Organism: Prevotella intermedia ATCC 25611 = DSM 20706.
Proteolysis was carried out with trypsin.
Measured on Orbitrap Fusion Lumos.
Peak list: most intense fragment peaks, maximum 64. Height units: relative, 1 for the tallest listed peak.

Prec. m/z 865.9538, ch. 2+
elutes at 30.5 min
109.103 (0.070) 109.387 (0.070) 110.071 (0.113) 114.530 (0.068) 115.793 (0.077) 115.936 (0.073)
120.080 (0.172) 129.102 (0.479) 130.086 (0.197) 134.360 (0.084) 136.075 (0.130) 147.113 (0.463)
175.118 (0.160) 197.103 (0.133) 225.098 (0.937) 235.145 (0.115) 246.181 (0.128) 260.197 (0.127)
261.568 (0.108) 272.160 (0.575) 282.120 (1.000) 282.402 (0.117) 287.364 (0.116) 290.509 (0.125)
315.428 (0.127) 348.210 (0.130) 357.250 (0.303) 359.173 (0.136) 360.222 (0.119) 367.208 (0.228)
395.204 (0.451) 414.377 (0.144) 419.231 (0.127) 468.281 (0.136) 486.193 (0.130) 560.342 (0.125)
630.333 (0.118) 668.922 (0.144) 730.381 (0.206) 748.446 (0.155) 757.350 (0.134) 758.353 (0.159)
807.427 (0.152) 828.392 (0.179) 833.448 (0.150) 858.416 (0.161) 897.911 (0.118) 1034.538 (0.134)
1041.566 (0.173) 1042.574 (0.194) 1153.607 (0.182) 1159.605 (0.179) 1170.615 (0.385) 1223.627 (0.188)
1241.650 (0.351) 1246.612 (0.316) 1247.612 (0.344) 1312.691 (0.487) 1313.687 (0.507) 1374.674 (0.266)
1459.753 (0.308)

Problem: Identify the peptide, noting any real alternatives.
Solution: SAIFAAQ(deam)STRPDQPIK
Confidence in the match: 99%

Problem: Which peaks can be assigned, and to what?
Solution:
- 147.11: y1
- 260.20: y2
- 357.25: y3
- 1041.57: y9
- 1170.62: y10
- 1241.65: y11
- 1312.69: y12
- 1459.75: y13
- 730.38: y13++
- 272.16: b3
- 419.23: b4
- 1034.54: b10
- 1246.61: b12
- 1374.67: b13
- 129.10: y1-H2O
- 130.09: y1-NH3
- 468.28: y4-NH3
- 1223.63: y11-H2O
- 120.08: immonium F
- 1042.57: y9 isotope
- 1247.61: b12 isotope
- 1313.69: y12 isotope

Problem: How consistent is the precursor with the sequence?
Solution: -4.0 ppm, based on a calculated m/z of 865.9572.

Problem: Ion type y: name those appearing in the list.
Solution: y1, y2, y3, y9, y10, y11, y12 and y13.